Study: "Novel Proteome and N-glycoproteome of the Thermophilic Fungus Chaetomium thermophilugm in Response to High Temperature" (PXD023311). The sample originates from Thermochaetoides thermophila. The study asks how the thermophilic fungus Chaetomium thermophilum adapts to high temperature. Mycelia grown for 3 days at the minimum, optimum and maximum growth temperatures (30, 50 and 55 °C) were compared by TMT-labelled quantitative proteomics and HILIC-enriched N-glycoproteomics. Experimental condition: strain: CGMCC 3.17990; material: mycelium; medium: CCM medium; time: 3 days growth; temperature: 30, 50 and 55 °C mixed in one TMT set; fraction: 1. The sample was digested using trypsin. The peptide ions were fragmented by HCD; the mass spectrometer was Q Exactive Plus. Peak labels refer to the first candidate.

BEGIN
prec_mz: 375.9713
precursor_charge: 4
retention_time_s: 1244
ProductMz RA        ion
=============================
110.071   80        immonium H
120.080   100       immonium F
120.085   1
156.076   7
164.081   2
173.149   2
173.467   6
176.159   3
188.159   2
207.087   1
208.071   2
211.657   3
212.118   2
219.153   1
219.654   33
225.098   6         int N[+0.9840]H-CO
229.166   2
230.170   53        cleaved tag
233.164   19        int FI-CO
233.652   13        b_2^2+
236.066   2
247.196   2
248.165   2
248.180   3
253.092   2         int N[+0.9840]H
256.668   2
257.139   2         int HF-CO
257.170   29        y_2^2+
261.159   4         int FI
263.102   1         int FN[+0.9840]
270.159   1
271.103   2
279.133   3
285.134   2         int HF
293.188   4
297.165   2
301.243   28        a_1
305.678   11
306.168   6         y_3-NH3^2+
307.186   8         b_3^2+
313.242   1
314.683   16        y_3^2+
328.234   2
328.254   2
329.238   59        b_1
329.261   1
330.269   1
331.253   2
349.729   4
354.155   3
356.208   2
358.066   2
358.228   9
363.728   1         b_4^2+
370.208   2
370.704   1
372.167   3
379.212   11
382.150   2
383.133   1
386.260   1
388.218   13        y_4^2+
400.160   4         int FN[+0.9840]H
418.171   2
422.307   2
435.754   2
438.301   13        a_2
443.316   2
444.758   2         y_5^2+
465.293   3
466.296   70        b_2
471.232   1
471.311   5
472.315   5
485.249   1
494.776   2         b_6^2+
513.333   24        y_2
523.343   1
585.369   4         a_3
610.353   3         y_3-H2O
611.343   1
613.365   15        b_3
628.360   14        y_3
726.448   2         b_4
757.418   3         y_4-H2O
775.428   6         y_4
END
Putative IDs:
1. [+229.1629]-VHFIFN[+0.9840]HK[+229.1629], 95%
Modified residues: a TMT 6/10/11-plex tag on the N-terminus, deamidation on N6 and a TMT 6/10/11-plex tag on K8; Formula: C67[13C]8H111N15[15N]2O15; Calculated monoisotopic mass: 1499.8655 Da; Precursor error: -6.2 ppm; Explained intensity: 78%; Bond coverage: 6 of 7; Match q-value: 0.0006; Protein: Calnexin-like protein (CTHT_0053590, G0SBH4); Position in protein: 193-200; Taxon: Chaetomium thermophilum